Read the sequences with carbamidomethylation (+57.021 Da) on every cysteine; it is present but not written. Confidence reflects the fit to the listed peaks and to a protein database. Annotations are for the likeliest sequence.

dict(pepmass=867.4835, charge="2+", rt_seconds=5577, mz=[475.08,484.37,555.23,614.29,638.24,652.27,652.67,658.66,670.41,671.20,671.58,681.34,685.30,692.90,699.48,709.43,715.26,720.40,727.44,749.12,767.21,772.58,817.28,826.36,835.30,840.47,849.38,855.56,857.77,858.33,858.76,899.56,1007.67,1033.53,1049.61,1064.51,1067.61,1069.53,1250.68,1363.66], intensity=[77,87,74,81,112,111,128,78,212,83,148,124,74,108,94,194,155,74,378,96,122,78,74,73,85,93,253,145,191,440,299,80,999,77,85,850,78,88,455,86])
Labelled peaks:
475.08 y5
484.37 b5
652.27 b6-H2O
670.41 b6
699.48 a7
709.43 b7-H2O
727.44 b7
858.33 p-H2O^2
1007.67 y11
1064.51 y12
1250.68 y13
1363.66 y14
Potential peptides:
1. VLASLWGPPAAPVAASAR: very likely
Mods: none
Chemical formula: C80H128N22O21
Precursor error: -5.8 ppm
Backbone bonds with an ion: 5 of 17
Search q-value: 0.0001
Protein's organism: Prymnesium parvum
Stretches of unproven order: V1-S4, P8-V13, A14-R18

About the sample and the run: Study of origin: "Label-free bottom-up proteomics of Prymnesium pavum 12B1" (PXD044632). Organism of origin: Prymnesium parvum. Experimental condition: strain: 12B1; material: lyophilized cell pellet; extract: tryptic peptides (urea/SDS lysate). The proteins underwent trypsin digestion. Peptides were fragmented with CID and the spectra were recorded on Orbitrap Fusion. The fragment scans are low resolution (about ±0.5 m/z).